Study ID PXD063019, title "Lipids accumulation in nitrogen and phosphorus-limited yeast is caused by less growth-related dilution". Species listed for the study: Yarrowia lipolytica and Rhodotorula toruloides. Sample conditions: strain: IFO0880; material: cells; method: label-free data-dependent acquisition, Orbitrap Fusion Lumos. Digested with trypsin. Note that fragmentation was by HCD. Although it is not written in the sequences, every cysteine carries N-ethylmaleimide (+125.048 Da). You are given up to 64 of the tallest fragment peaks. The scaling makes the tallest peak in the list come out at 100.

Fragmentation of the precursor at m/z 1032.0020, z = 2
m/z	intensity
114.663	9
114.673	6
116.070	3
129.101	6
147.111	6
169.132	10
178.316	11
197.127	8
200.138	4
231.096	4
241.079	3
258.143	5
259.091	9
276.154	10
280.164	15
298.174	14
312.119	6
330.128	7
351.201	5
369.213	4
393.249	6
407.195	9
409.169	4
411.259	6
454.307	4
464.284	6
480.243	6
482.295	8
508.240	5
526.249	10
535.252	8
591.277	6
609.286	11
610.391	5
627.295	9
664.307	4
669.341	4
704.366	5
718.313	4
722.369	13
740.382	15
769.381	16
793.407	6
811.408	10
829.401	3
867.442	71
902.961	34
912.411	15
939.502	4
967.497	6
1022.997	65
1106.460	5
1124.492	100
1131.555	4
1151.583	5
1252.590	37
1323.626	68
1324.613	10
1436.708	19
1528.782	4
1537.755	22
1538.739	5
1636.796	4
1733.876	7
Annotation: 1124.49: y9; 867.44: y15++; 1323.63: y11; 1023.00: prec-H2O++; 1252.59: y10; 902.96: y16++; 1537.76: y13; 1436.71: y12; 769.38: y13++; 280.16: internal PVT-H2O; 912.41: y7; 740.38: b7; 298.17: internal PVT; 722.37: b7-H2O; 609.29: b6-H2O; 526.25: b5; 276.15: y2; 169.13: internal PV-CO; 811.41: b8; 407.20: y3; 627.30: b6; 259.09: b2; 197.13: internal PV; 535.25: y4; 482.30: internal PVTIA; 330.13: b3; 1733.88: y15; 129.10: y1-H2O; 793.41: b8-H2O; 147.11: y1; 411.26: internal PVTI; 312.12: b3-H2O; 258.14: y2-H2O; 508.24: b5-H2O; 1151.58: b11; 610.39: internal PVTIAK; 200.14: internal AK; 939.50: b9; 231.10: a2; 369.21: internal APVT; 409.17: b4-H2O; 241.08: b2-H2O
Match: EEAPVTIAKPDTFEQMEK
Match confidence: 99%
Alternatives: nothing close
Elemental formula: C90H143N21O32S; Error: -1.7 ppm; Bond coverage: 12 of 17; Order not shown by the fragments: P4-V5, P10-D11, T12-E14